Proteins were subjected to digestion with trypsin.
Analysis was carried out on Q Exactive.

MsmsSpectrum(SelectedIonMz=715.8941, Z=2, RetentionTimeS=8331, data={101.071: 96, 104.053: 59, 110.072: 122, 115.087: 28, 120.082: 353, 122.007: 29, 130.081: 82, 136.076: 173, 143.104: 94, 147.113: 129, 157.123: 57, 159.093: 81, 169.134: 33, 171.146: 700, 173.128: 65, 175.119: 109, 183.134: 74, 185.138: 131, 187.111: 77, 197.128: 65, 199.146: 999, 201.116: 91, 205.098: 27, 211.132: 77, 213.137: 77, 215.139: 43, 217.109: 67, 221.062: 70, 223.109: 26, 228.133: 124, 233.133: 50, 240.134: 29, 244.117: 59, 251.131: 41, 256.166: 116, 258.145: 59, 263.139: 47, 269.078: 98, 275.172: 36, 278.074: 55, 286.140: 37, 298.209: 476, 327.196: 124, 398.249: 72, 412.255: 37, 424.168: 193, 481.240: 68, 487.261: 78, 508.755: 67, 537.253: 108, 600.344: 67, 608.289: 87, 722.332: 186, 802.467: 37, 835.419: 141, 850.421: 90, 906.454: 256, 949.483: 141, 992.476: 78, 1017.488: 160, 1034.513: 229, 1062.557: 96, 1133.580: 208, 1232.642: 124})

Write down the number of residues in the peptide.
Length: 13 residues.

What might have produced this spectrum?
VVVVQAINALC[Methylthio]QK - 0.99

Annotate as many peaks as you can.
- immonium Q, 101.07
- y1, 147.11
- b2, 199.15
- int(VQ), 228.13
- y2-NH3, 258.15
- y2, 275.17
- b3, 298.21
- int(VQAI), 412.26
- y3, 424.17
- y4, 537.25
- y5, 608.29
- y6, 722.33
- y7, 835.42
- y8, 906.45
- y9-NH3, 1017.49
- y9, 1034.51
- y10, 1133.58
- y11, 1232.64